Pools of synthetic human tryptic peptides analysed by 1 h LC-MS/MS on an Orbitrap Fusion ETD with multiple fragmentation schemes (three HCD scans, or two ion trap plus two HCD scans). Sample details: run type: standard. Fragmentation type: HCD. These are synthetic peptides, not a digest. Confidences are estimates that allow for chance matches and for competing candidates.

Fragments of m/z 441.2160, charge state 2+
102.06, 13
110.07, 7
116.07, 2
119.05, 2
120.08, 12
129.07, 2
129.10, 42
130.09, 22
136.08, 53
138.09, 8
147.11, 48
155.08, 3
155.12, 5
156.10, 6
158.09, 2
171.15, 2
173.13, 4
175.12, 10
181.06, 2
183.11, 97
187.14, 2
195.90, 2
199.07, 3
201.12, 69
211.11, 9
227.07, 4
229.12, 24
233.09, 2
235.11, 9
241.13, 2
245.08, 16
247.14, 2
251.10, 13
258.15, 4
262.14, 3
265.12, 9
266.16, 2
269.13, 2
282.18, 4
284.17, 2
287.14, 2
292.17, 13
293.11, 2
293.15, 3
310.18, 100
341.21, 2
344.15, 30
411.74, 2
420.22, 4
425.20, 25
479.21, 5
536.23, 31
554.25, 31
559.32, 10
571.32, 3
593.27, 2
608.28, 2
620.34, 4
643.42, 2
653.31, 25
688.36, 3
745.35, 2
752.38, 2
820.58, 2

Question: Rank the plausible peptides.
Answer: EVVEDYK, probability 99%

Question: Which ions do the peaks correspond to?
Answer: a1 (102.06) | y1-H2O (129.10) | y1-NH3 (130.09) | imm(Y) (136.08) | y1 (147.11) | a2 (201.12) | b2-H2O (211.11) | int ED-H2O (227.07) | b2 (229.12) | int ED (245.08) | y2-H2O (292.17) | y2-NH3 (293.15) | y2 (310.18) | int VED (344.15) | y3 (425.20) | y4-H2O (536.23) | y4 (554.25) | y5 (653.31) | y6 (752.38)